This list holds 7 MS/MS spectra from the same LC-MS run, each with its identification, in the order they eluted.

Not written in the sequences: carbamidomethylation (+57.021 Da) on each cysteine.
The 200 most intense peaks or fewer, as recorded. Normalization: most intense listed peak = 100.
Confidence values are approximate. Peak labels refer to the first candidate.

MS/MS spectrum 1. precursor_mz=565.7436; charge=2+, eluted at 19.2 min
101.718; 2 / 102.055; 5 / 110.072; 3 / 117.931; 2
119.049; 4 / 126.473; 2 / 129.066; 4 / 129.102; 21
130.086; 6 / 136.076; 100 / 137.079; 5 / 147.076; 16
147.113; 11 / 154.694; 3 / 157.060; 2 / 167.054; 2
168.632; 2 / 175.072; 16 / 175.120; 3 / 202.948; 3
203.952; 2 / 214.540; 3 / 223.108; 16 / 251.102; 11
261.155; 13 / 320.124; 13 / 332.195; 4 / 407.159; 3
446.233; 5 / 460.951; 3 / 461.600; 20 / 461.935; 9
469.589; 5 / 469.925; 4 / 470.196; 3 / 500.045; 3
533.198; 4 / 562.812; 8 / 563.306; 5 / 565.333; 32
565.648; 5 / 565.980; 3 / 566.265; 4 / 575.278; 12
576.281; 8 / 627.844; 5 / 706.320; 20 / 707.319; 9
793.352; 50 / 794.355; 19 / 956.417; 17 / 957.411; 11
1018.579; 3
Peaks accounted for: y1 +K = 147.113; y2 +N = 261.155; y3 +A = 332.195; y4 +N = 446.233; y5 +E = 575.278; y6 +M = 706.320; y7 +S = 793.352; y8 +Y = 956.417; b2 +SS = 175.072; y1-H2O = 129.102; y1-NH3 = 130.086; y8-NH3++ = 470.196; b2-H2O = 157.060; b3-H2O = 320.124; b4-H2O = 407.159; a2 = 147.076; SY-CO internal = 223.108; SY internal = 251.102; immonium E = 102.055; immonium Y = 136.076; immonium Y 13C = 137.079; y5 13C = 576.281; y6 13C = 707.319; y7 13C = 794.355
Peptide call: SSYSMENANK
Confidence: very high, 99%

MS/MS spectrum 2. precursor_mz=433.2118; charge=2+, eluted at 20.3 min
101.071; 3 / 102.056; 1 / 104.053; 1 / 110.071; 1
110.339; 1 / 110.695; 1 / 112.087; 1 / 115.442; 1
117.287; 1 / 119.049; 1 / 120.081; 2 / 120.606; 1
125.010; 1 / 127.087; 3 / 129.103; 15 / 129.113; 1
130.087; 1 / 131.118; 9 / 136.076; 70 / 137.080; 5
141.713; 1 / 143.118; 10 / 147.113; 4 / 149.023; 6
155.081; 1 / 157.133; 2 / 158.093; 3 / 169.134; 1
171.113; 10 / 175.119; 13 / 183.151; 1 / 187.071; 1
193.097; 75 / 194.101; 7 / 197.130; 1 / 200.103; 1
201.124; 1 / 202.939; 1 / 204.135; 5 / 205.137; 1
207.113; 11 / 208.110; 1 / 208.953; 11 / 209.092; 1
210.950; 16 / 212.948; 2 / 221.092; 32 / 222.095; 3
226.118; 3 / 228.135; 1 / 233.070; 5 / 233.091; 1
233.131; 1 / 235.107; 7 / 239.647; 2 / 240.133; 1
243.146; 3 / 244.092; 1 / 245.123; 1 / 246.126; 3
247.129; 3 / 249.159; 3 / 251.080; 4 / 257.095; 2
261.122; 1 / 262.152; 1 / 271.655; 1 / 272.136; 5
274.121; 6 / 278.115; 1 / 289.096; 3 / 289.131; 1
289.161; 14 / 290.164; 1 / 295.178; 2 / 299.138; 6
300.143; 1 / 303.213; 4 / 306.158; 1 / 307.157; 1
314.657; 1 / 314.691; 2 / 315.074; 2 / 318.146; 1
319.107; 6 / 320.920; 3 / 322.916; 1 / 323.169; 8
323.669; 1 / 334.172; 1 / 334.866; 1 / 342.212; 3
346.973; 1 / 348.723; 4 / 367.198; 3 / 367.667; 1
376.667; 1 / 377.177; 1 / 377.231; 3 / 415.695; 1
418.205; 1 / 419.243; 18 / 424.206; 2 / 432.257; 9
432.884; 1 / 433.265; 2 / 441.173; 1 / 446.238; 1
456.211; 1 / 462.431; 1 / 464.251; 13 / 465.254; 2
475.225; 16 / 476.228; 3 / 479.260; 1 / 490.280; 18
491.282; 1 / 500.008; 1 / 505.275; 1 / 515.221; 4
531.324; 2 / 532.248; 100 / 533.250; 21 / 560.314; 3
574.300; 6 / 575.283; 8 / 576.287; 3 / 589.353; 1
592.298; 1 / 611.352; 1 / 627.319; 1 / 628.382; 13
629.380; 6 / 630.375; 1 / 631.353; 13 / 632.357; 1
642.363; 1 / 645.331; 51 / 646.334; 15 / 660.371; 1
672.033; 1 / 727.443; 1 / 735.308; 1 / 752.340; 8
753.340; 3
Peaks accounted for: y1 +R = 175.119; y2 +N = 289.161; y3 +E = 418.205; y4 +G = 475.225; y5 +G = 532.248; y6 +L = 645.331; y6++ = 323.169; b2 +GY = 221.092; b3 +L = 334.172; y1-NH3 = 158.093; y2-NH3 = 272.136; y5-NH3 = 515.221; y6-H2O = 627.319; y6-NH3++ = 314.657; a2 = 193.097; parent-H2O++ = 424.206; LG-CO internal = 143.118; LG internal = 171.113; GE internal = 187.071; LGG internal = 228.135; EN internal = 244.092; immonium E = 102.056; immonium R-NH3 = 112.087; immonium R = 129.113; immonium Y = 136.076; immonium Y 13C = 137.080; a2 13C = 194.101; b2 13C = 222.095; y2 13C = 290.164; y6++ 13C = 323.669; y4 13C = 476.228; y5 13C = 533.250; y6 13C = 646.334
Peptide call: GYLGGENR
Confidence: very high, 99%

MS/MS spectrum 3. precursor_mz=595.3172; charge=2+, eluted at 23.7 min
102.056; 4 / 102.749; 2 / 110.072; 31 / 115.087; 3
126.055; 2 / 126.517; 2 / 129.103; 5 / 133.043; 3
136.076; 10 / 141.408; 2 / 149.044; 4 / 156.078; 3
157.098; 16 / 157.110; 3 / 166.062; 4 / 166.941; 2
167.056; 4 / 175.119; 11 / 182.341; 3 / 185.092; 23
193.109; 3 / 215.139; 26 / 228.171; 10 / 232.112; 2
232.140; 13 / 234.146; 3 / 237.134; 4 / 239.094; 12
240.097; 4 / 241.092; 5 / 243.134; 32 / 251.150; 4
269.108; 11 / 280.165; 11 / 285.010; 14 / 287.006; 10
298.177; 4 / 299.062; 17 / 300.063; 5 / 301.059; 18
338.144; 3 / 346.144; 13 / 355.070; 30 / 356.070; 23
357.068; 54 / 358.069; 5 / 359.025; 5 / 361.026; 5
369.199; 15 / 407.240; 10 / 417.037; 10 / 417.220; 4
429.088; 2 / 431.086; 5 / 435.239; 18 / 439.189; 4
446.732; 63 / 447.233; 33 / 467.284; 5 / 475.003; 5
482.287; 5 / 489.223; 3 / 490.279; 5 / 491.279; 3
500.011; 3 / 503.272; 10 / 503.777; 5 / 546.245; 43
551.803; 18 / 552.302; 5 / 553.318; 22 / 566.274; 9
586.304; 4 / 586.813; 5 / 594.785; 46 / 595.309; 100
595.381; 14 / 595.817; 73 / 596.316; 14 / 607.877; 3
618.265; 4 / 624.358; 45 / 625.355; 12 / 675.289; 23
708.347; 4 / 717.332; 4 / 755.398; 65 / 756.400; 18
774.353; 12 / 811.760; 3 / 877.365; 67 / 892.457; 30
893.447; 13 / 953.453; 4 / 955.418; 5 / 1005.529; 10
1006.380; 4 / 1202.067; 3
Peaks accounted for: y1 +R = 175.119; y2 +G = 232.140; y3 +H = 369.199; y4 +I = 482.287; y5 +A = 553.318; y6 +A = 624.358; y7 +M = 755.398; y8 +H = 892.457; y8++ = 446.732; y9 +L = 1005.529; y9++ = 503.272; y10++ +P = 551.803; b2 +SP = 185.092; b3 +L = 298.177; b4 +H = 435.239; b5 +M = 566.274; b7 +AA = 708.347; y1-H2O = 157.110; b3-H2O = 280.165; b4-H2O = 417.220; a2 = 157.098; a4 = 407.240; parent-H2O++ = 586.304; LH internal = 251.150; HM internal = 269.108; immonium H = 110.072; y8++ 13C = 447.233; y9++ 13C = 503.777; y10++ 13C = 552.302; y7 13C = 756.400
Peptide call: SPLHMAAIHGR
Confidence: very high, 99%

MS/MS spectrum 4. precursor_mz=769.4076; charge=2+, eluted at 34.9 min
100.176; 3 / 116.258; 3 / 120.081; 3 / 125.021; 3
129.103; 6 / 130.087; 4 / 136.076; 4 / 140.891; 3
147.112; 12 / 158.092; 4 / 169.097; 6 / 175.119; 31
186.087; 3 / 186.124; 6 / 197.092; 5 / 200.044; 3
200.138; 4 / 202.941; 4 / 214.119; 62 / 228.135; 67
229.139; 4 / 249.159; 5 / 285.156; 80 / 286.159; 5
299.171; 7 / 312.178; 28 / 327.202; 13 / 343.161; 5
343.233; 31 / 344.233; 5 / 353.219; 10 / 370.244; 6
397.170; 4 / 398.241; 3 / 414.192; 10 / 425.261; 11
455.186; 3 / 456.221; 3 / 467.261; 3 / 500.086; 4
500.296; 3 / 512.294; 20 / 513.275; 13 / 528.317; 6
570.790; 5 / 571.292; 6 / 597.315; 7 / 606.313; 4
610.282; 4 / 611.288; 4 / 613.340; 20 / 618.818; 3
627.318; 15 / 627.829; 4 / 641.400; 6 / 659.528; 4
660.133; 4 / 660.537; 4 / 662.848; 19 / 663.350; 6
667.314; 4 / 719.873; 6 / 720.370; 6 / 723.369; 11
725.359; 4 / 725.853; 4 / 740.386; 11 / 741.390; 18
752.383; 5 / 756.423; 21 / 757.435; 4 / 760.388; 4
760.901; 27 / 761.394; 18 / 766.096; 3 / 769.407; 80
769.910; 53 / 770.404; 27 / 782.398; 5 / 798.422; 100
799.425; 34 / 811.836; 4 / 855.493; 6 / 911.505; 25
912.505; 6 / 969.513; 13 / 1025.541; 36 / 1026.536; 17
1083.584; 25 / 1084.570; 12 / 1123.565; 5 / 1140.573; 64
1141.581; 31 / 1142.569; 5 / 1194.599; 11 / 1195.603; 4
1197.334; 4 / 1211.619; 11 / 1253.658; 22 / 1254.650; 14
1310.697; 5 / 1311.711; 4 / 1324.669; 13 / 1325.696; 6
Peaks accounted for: y1 +R = 175.119; y2 +H = 312.178; y3 +L = 425.261; y4 +S = 512.294; y5 +T = 613.340; y7 +GQ = 798.422; y8 +L = 911.505; y9 +N = 1025.541; y10 +D = 1140.573; y10++ = 570.790; y11 +L = 1253.658; y12++ +A = 662.848; y13++ +N = 719.873; b2 +VN = 214.119; b3 +A = 285.156; b4 +L = 398.241; b7 +DNL = 740.386; y1-NH3 = 158.092; y11-NH3++ = 618.818; b2-NH3 = 197.092; b6-NH3 = 610.282; b7-NH3 = 723.369; a2 = 186.124; a4 = 370.244; parent-NH3++ = 760.901; parent++ = 769.407; NA internal = 186.087; NL-CO internal = 200.138; NL internal = 228.135; NAL internal = 299.171; LDN internal = 343.161; NL internal 13C = 229.139; b3 13C = 286.159; y10++ 13C = 571.292; y12++ 13C = 663.350; y13++ 13C = 720.370; parent++ 13C = 769.910; y7 13C = 799.425; y8 13C = 912.505; y9 13C = 1026.536; y10 13C = 1141.581
Peptide call: VNALDNLGQTSLHR
Confidence: very high, 99%

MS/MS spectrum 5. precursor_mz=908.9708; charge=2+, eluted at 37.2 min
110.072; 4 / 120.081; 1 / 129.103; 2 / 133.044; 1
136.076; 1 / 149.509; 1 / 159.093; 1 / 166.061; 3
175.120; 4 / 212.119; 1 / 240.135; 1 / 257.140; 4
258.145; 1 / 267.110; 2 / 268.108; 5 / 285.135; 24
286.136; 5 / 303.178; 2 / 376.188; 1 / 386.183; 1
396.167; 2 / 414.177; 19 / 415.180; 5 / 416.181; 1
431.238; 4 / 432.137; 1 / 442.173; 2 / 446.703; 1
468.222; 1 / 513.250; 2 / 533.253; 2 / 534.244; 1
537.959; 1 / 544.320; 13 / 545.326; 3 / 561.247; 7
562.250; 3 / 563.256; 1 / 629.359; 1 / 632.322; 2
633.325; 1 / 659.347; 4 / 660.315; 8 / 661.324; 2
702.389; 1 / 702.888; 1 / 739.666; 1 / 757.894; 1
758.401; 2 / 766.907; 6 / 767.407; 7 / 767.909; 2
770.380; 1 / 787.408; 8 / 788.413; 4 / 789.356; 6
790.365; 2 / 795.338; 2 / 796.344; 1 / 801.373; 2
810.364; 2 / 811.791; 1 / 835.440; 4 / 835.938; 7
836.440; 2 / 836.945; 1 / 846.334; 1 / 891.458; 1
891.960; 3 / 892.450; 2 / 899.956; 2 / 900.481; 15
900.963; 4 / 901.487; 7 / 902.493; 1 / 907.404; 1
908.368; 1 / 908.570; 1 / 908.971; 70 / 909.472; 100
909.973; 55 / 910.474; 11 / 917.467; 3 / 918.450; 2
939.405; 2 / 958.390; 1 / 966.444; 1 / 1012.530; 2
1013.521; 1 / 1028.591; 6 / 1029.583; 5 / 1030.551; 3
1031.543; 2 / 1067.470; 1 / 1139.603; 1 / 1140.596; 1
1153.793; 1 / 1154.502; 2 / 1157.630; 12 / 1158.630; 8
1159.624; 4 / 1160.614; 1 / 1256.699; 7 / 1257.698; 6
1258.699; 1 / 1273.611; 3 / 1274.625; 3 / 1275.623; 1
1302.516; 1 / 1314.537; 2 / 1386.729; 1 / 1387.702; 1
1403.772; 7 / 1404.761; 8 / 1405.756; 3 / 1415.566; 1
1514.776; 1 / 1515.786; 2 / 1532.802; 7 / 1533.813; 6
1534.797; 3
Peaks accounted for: y1 +R = 175.120; y2 +Q = 303.178; y3 +Q = 431.238; y4 +I = 544.320; y5 +D = 659.347; y6 +Q = 787.408; y7 +L = 900.481; y8 +K = 1028.591; y9 +E = 1157.630; y10 +V = 1256.699; y11 +F = 1403.772; y11++ = 702.389; y12 +E = 1532.802; y12++ = 766.907; y13++ +H = 835.440; b2 +FH = 285.135; b3 +E = 414.177; b4 +F = 561.247; b5 +V = 660.315; b6 +E = 789.356; b7 +K = 917.467; b8 +L = 1030.551; b10 +QD = 1273.611; b11 +I = 1386.729; b12 +Q = 1514.776; b12++ = 757.894; y6-NH3 = 770.380; y9-H2O = 1139.603; y12-NH3 = 1515.786; y12-NH3++ = 758.401; b3-H2O = 396.167; b8-H2O = 1012.530; b8-NH3 = 1013.521; a2 = 257.140; a3 = 386.183; a4 = 533.253; a5 = 632.322; parent-H2O++ = 899.956; parent++ = 908.971; EK-H2O internal = 240.135; EK internal = 258.145; HE internal = 267.110; EFV internal = 376.188; HEFV internal = 513.250; immonium H = 110.072; immonium F = 120.081; b2 13C = 286.136; b3 13C = 415.180; b3 13C2 = 416.181; y4 13C = 545.326; b4 13C = 562.250; b4 13C2 = 563.256; a5 13C = 633.325; b5 13C = 661.324; y11++ 13C = 702.888; y12++ 13C = 767.407; y12++ 13C2 = 767.909; y6 13C = 788.413; b6 13C = 790.365; y13++ 13C = 835.938; y13++ 13C2 = 836.440; y13++ 13C3 = 836.945; y7 13C = 901.487; y7 13C2 = 902.493; parent++ 13C = 909.472; parent++ 13C2 = 909.973; parent++ 13C3 = 910.474; y9 13C = 1158.630; y9 13C2 = 1159.624; y10 13C = 1257.698; y10 13C2 = 1258.699; b10 13C = 1274.625; b10 13C2 = 1275.623; y12 13C = 1533.813
Peptide call: FHEFVEKLQDIQQR
Confidence: very high, 99%

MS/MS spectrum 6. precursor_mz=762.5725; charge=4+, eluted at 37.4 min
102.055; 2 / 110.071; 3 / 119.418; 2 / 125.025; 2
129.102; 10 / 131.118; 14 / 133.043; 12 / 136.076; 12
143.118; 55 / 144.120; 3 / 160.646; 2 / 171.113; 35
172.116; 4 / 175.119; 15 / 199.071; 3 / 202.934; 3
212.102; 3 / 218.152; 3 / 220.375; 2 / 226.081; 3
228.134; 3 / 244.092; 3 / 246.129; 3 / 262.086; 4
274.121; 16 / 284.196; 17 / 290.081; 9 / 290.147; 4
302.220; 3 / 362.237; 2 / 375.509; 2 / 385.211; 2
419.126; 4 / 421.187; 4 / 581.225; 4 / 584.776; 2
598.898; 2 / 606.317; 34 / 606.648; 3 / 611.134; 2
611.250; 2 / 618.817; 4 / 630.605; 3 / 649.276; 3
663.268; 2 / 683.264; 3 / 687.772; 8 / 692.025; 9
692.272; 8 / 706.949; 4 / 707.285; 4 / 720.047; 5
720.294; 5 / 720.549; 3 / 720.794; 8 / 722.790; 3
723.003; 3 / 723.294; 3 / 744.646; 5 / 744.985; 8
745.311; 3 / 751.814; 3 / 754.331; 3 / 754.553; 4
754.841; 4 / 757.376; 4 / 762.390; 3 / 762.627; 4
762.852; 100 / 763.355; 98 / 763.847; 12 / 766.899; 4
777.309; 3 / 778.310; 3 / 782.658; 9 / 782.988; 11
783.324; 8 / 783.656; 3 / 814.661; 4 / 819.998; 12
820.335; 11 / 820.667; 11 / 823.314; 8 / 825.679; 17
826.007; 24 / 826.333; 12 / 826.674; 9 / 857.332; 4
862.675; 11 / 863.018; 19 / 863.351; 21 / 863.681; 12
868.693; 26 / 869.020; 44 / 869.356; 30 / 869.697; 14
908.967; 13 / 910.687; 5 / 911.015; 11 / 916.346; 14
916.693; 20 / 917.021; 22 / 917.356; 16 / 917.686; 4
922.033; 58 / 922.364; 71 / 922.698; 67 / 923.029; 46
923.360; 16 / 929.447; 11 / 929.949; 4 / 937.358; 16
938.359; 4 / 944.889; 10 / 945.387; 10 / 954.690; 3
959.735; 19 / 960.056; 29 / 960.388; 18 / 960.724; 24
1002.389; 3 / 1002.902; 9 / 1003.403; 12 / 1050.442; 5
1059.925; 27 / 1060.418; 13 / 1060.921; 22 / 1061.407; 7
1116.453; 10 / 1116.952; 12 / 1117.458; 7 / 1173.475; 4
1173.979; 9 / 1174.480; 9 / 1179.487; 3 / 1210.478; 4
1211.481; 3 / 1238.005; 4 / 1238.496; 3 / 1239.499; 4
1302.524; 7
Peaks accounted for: y1 +R = 175.119; y2 +D = 290.147; y3 +M = 421.187; y4 +C = 581.225; y7 +GGQ = 823.314; y8 +N = 937.358; y9 +L = 1050.442; y10 +C = 1210.478; y12++ +PH = 722.790; y16++ = 944.889; y17++ +D = 1002.389; y18++ +D = 1059.925; y18+++ = 706.949; y19++ +I = 1116.453; y19+++ = 744.646; y20++ +N = 1173.475; y20+++ = 782.658; y21++ +E = 1238.005; y21+++ = 825.679; y22++ +E = 1302.524; y22+++ = 868.693; y23+++ +C = 922.033; y24+++ +L = 959.735; y24++++ = 720.047; b2 +GL = 171.113; b3 +L = 284.196; b8 = 929.447; a2 = 143.118; EN-H2O internal = 226.081; NI internal = 228.134; EN internal = 244.092; LC-CO internal = 246.129; CE-CO internal = 262.086; LC internal = 274.121; CE internal = 290.081; CEE internal = 419.126; immonium E = 102.055; immonium H = 110.071; immonium C(cam) = 133.043; a2 13C = 144.120; b2 13C = 172.116; y18+++ 13C = 707.285; y24++++ 13C = 720.294; y24++++ 13C2 = 720.549; y24++++ 13C3 = 720.794; y12++ 13C = 723.294; y19+++ 13C = 744.985; y20+++ 13C = 782.988; y20+++ 13C2 = 783.324; y20+++ 13C3 = 783.656; y21+++ 13C = 826.007; y22+++ 13C = 869.020; y22+++ 13C2 = 869.356; y22+++ 13C3 = 869.697; y23+++ 13C = 922.364; y23+++ 13C2 = 922.698; y23+++ 13C3 = 923.029; y8 13C = 938.359; y16++ 13C = 945.387; y18++ 13C = 1060.418; y18++ 13C2 = 1060.921; y19++ 13C = 1116.952; y19++ 13C2 = 1117.458; y20++ 13C = 1173.979; y20++ 13C2 = 1174.480; y10 13C = 1211.481; y21++ 13C = 1238.496
Peptide call: GLLCEENIDDCARGPHCLNGGQCMDR
Confidence: very high, 99%

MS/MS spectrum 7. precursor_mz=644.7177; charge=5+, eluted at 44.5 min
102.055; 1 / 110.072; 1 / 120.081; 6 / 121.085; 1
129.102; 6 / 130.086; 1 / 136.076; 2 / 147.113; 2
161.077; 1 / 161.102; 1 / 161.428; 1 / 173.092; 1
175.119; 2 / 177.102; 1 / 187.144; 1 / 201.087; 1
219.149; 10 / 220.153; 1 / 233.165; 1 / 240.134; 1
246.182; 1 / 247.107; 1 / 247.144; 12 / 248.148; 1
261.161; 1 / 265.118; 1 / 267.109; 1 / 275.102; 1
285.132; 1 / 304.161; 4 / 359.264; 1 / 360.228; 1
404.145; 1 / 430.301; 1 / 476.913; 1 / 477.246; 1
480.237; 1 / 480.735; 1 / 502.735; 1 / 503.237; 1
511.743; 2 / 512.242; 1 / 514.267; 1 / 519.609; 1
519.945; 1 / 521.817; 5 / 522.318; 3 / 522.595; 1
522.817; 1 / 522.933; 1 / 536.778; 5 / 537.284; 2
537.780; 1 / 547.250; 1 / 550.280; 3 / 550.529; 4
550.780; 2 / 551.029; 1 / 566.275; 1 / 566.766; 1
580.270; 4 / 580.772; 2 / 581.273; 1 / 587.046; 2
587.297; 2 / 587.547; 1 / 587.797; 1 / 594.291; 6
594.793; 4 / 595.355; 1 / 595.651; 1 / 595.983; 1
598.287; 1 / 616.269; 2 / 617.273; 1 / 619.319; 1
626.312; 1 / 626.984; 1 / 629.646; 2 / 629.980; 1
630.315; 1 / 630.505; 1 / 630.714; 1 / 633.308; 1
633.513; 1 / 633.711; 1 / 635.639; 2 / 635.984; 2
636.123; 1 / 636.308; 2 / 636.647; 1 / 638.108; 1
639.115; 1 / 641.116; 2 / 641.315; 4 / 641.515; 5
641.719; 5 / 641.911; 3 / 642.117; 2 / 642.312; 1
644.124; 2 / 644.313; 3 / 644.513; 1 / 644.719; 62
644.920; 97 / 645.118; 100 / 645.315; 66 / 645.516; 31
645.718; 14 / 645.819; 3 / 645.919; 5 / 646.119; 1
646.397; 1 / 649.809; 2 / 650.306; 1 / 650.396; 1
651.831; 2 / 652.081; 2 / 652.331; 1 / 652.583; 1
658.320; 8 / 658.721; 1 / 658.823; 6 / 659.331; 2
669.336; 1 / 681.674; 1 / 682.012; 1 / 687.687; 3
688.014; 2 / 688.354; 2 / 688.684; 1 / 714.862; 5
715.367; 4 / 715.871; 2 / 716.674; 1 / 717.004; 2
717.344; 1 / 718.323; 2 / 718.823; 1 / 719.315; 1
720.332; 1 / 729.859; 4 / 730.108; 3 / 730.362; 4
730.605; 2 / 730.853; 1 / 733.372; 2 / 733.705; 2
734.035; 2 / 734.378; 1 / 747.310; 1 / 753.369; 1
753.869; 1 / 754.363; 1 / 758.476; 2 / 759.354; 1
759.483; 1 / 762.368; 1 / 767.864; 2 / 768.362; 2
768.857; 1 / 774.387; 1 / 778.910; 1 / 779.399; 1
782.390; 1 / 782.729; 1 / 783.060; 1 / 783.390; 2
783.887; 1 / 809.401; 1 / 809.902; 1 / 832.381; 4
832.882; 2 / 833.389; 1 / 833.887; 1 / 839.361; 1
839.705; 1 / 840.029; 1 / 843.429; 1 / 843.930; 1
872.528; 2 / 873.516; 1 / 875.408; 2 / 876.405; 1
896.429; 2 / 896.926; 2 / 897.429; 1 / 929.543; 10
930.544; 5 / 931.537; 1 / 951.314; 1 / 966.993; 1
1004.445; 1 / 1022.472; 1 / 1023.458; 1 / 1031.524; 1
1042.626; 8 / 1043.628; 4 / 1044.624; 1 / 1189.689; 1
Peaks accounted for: y1 +R = 175.119; y2 +E = 304.161; y5 +GGE = 547.250; y8++ +QQR = 480.237; y9++ +I = 536.778; y10++ +D = 594.291; y11++ +Q = 658.320; y12++ +L = 714.862; y12+++ = 476.913; y13++ +K = 778.910; y13+++ = 519.609; y14++ +E = 843.429; y15+++ +V = 595.651; y17+++ +EF = 687.687; y18+++ +H = 733.372; y19+++ +F = 782.390; b5 = 616.269; b6 +M = 747.310; b7 +K = 875.408; b8 +F = 1022.472; b8++ = 511.743; b9++ +H = 580.270; b11++ +EF = 718.323; b12++ +V = 767.864; b13++ +E = 832.381; b14++ +K = 896.429; b17+++ +LQD = 716.674; y5-H2O++ = 265.118; y11-NH3++ = 649.809; b8-H2O++ = 502.735; b12-NH3++ = 759.354; a6 = 719.315; parent-H2O^5 = 641.116; parent-NH3^5 = 641.315; parent^5 = 644.719; immonium E = 102.055; immonium H = 110.072; immonium F = 120.081; immonium F 13C = 121.085; y12+++ 13C = 477.246; y8++ 13C = 480.735; b8-H2O++ 13C = 503.237; b8++ 13C = 512.242; y13+++ 13C = 519.945; y9++ 13C = 537.284; y9++ 13C2 = 537.780; b9++ 13C = 580.772; b9++ 13C2 = 581.273; y10++ 13C = 594.793; y15+++ 13C = 595.983; b5 13C = 617.273; parent-NH3^5 13C = 641.515; parent-NH3^5 13C2 = 641.719; parent^5 13C = 644.920; parent^5 13C2 = 645.118; parent^5 13C3 = 645.315; y11-NH3++ 13C = 650.306; y11++ 13C = 658.823; y11++ 13C2 = 659.331; y12++ 13C = 715.367; y12++ 13C2 = 715.871; b17+++ 13C = 717.004; b17+++ 13C2 = 717.344; b11++ 13C = 718.823; y18+++ 13C = 733.705; y18+++ 13C2 = 734.035; b12++ 13C = 768.362; y19+++ 13C = 782.729; y19+++ 13C2 = 783.060; y19+++ 13C3 = 783.390; b13++ 13C = 832.882; b13++ 13C2 = 833.389; b13++ 13C3 = 833.887; b7 13C = 876.405; b14++ 13C = 896.926; b14++ 13C2 = 897.429
Peptide call: SNREEMKFHEFVEKLQDIQQRGGEER
Confidence: very high, 99%

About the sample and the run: Sample source (organism): Homo sapiens. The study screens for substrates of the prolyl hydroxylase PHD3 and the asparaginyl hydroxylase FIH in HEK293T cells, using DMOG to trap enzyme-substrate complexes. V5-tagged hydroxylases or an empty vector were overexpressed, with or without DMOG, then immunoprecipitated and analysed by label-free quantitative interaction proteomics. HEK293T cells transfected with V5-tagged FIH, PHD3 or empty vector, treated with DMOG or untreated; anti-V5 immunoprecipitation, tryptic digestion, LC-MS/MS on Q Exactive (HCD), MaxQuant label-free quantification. Sample conditions: strain: HEK293T; medium: DMEM with 10% fetal calf serum and 2 mM glutamine; method: Q Exactive, HCD, label-free. Digestion was done with trypsin. Precursor fragmentation: HCD.